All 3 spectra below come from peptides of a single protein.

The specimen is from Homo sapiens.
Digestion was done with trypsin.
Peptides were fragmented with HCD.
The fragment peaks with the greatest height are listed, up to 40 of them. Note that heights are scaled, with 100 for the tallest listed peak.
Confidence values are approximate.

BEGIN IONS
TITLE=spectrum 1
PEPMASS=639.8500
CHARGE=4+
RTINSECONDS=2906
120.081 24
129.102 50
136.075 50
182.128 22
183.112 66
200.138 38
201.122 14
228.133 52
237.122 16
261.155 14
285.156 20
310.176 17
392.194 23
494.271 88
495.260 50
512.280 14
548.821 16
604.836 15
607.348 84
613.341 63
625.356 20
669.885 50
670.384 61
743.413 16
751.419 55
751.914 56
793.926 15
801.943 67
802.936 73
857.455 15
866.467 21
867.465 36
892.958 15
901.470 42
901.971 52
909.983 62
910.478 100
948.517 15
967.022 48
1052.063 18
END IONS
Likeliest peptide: QVVQGLLSETYLEAHRIVKMNK
Assignment confidence: 99%
Other contenders: none
Fragment matches:
* 261.16 = y2
* 392.19 = y3
* 548.82 = y9++
* 613.34 = y10++
* 669.89 = y11++
* 751.42 = y12++
* 801.94 = y13++
* 866.47 = y14++
* 909.98 = y15++
* 228.13 = b2
* 512.28 = b5
* 625.36 = b6
* 129.10 = y1-H2O
* 604.84 = y10-NH3++
* 857.46 = y14-H2O++
* 901.47 = y15-NH3++
* 310.18 = b3-NH3
* 494.27 = b5-H2O
* 495.26 = b5-NH3
* 607.35 = b6-H2O
* 200.14 = a2
* 183.11 = internal LS-H2O
* 201.12 = internal LS
* 285.16 = internal VQG
* 136.08 = immonium Y
* 670.38 = y11++ M+1
* 751.91 = y12++ M+1
* 901.97 = y15-NH3++ M+1
* 910.48 = y15++ M+1

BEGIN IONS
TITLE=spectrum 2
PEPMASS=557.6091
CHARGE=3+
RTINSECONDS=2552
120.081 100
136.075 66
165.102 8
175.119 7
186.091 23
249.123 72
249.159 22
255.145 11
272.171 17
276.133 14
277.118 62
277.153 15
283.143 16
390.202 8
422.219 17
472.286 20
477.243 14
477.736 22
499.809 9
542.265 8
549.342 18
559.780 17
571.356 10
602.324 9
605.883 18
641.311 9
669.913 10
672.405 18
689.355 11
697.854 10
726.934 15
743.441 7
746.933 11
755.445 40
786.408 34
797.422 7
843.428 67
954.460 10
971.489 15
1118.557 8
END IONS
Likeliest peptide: FELYFQGPSSN[Deamidated]KPR
Assignment confidence: 99%
Other contenders: none
Fragment matches:
* 175.12 = y1
* 272.17 = y2
* 602.32 = y5
* 689.36 = y6
* 786.41 = y7
* 843.43 = y8
* 422.22 = y8++
* 971.49 = y9
* 1118.56 = y10
* 559.78 = y10++
* 641.31 = y11++
* 697.85 = y12++
* 277.12 = b2
* 390.20 = b3
* 255.15 = y2-NH3
* 954.46 = y9-NH3
* 477.24 = y9-H2O++
* 477.74 = y9-NH3++
* 249.12 = a2
* 249.16 = internal LY-CO
* 276.13 = internal FQ
* 277.15 = internal LY
* 120.08 = immonium F
* 136.08 = immonium Y

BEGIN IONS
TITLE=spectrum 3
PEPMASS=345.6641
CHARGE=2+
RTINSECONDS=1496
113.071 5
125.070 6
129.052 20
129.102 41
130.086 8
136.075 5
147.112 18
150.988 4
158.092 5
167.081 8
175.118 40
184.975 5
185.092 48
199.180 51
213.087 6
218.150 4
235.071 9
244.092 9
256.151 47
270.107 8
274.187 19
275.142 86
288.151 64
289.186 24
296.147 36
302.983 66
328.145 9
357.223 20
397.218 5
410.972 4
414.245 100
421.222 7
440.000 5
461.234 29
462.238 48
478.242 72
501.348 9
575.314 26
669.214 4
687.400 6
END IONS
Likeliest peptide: DPGM[Oxidation]VR
Assignment confidence: 99%
Other contenders: none
Fragment matches:
* 175.12 = y1
* 274.19 = y2
* 421.22 = y3
* 478.24 = y4
* 288.15 = y5++
* 213.09 = b2
* 270.11 = b3
* 158.09 = y1-NH3
* 357.22 = y3-CH4SO
* 414.25 = y4-CH4SO
* 256.15 = y5-CH4SO++
* 185.09 = a2

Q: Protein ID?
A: DNA replication licensing factor MCM7 (MCM7, P33993).

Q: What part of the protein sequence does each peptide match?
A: DPGMVR (115-120), FELYFQGPSSNKPR (134-147), QVVQGLLSETYLEAHRIVKMNK (287-308).

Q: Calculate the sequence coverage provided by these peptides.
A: The peptides include 42 of the 719 residues of the protein (6%).